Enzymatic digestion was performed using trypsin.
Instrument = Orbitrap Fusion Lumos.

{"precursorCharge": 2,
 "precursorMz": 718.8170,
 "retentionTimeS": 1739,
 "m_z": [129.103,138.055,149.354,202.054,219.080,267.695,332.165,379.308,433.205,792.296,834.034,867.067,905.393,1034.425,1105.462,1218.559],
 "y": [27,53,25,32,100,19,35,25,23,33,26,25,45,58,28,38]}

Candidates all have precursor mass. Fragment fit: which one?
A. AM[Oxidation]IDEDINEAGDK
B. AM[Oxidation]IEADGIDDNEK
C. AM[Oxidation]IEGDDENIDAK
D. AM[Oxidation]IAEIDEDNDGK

D: AM[Oxidation]IAEIDEDNDGK.

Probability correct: 0.99
Fragment assignments: 129.103 [y1-H2O] | 219.080 [b2] | 332.165 [b3] | 433.205 [y4] | 792.296 [y7] | 905.393 [y8] | 1034.425 [y9] | 1105.462 [y10] | 1218.559 [y11]